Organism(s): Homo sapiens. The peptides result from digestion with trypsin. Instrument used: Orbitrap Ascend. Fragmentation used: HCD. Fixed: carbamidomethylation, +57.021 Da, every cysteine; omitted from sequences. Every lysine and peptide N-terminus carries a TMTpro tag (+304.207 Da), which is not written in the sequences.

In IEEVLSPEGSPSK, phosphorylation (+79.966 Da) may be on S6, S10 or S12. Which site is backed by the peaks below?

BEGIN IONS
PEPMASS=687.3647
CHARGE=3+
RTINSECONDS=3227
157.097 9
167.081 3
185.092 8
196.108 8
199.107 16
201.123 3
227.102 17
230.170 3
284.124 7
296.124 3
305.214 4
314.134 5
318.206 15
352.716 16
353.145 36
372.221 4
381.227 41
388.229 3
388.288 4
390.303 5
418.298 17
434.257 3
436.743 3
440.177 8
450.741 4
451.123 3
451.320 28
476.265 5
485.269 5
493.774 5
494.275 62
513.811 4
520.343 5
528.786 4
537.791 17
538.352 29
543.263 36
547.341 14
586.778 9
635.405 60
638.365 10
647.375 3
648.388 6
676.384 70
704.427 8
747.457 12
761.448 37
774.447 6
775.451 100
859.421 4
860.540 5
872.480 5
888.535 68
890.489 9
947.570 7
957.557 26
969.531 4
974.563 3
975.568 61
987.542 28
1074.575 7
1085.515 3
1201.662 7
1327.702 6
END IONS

The assignment to S10 agrees with y3²⁺ at 318.206, y2 at 538.352 and y3 at 635.405, while the assignment to S12 does not. The ion evidence from y7²⁺ at 543.263, b6 at 975.568 and b8 at 1201.662 matches a modified S10 and not a modification on S6. Site assignment: S10 (IEEVLSPEGS(+79.97)PSK).

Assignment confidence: 99%
Matched peaks:
157.097 int(SP-CO)
167.081 int(SP-H2O)
185.092 int(SP)
199.107 int(PE-CO)
201.123 int(LS)
227.102 int(PE)
284.124 int(PEG)
296.124 int(SPE-H2O)
305.214 cleaved tag
314.134 int(SPE)
318.206 y3²⁺
352.716 y4-H3PO4²⁺
381.227 y5-H3PO4²⁺
390.303 a1
418.298 b1
451.123 int(PEGS(+79.97))
451.320 y1
494.275 y7-H3PO4²⁺
520.343 y2-H2O
537.791 y8-H3PO4²⁺
538.352 y2
543.263 y7²⁺
547.341 b2
586.778 y8²⁺
635.405 y3
648.388 a3
676.384 b3
704.427 y4-H3PO4
747.457 a4
761.448 y5-H3PO4
775.451 b4
859.421 y5
860.540 a5
888.535 b5
890.489 y6-H3PO4
947.570 a6
957.557 b6-H2O
975.568 b6
987.542 y7-H3PO4
1074.575 y8-H3PO4
1085.515 y7
1201.662 b8
1327.702 b10-H3PO4